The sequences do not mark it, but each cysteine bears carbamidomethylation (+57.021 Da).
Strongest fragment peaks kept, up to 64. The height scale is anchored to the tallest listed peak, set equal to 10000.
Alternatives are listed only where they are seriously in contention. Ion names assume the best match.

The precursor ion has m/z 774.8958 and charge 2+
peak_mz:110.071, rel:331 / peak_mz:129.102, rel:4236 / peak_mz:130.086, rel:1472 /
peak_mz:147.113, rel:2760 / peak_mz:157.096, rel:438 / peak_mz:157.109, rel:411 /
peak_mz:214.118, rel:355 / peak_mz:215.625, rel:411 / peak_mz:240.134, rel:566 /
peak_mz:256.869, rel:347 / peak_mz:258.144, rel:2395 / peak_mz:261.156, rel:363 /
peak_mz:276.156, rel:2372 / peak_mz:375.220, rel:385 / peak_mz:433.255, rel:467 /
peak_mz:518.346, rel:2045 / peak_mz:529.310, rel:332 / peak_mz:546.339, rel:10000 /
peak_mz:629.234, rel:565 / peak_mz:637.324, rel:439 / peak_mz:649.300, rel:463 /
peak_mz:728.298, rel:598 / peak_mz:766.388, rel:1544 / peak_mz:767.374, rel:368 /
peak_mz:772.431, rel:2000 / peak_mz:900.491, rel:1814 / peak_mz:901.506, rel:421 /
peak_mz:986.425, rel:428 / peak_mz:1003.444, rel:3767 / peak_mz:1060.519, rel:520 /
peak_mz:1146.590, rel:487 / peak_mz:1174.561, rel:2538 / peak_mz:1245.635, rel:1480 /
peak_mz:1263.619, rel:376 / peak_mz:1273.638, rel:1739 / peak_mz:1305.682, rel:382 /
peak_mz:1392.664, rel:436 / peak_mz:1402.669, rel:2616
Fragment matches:
147.11,y1 +K
276.16,y2 +E
375.22,y3 +V
649.30,y5 +CN
1003.44,y8 +PEQ
1392.66,y11 +YLI
433.26,b3 +RYL
546.34,b4 +I
772.43,b6 +PE
900.49,b7 +Q
1060.52,b8 +C
1174.56,b9 +N
1273.64,b10 +V
637.32,b10++
1402.67,b11 +E
129.10,y1-H2O
130.09,y1-NH3
258.14,y2-H2O
986.43,y8-NH3
529.31,b4-NH3
518.35,a4
1245.64,a10
766.39,precursor-NH3++
214.12,int(NV)
629.23,int(PEQCN)
728.30,int(PEQCNV)
Possible identities:
1) RYLIPEQCNVEK 99%
Elemental formula: C67H109N19O21S
Calculated monoisotopic mass: 1547.7766 Da
Precursor mass error: +0.3 ppm
Matched intensity: 91%
Cleavages seen: 9 of 11
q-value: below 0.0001
Organism: Nasonia vitripennis
Measured neutral mass: 1547.777 Da
Order not shown by the fragments: Y2-L3, P5-E6

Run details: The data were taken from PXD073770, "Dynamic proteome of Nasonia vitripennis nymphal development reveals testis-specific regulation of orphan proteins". This one is from Nasonia vitripennis. Proteins were digested with trypsin. Instrument of acquisition: Q Exactive HF.